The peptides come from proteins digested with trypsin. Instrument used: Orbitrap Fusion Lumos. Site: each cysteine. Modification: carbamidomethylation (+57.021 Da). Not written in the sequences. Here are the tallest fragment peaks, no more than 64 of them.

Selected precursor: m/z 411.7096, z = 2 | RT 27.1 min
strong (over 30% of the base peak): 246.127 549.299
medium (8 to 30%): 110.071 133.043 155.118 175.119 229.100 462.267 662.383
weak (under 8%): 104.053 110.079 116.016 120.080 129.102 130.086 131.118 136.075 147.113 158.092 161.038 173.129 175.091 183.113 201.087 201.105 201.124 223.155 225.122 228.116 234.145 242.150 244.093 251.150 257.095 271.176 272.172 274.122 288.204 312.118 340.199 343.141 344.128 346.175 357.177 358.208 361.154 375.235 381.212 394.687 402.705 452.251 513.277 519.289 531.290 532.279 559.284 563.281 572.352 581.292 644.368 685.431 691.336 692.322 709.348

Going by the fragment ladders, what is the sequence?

Converting the precursor at m/z 411.7096 (2+) to neutral mass gives 821.405 Da.

We read the y series from the C-terminus, starting from water plus a proton (19.018):
y1 175.119: +156.101 = R
y2 288.204: +113.085 = L/I
y3 375.235: +87.031 = S
y4 462.267: +87.032 = S
y5 549.299: +87.032 = S
y6 662.383: +113.084 = L/I
Delta (MH+ - last y): 160.03 = C(+57.02)

From a start of one proton (1.007), the b ions read from the N-terminal end:
b2 274.122: +273.115 = a gap (could be C(+57.02) + L/I, or S + W, in either order)
b3 361.154: +87.032 = S

The matching peptide is CLSSSLR; 821.407 Da is its calculated mass. These steps cannot tell L from I.

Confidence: very high, 99%
Peak labels: 133.04 [a1] | 158.09 [y1-NH3] | 173.13 [internal-LS-CO] | 175.12 [y1] | 183.11 [internal-LS-H2O] | 201.12 [internal-LS] | 246.13 [a2] | 271.18 [y2-NH3] | 274.12 [b2] | 288.20 [y2] | 343.14 [b3-H2O] | 358.21 [y3-NH3] | 361.15 [b3] | 375.24 [y3] | 402.71 [p-H2O^2+] | 462.27 [y4] | 531.29 [y5-H2O] | 549.30 [y5] | 644.37 [y6-H2O] | 662.38 [y6]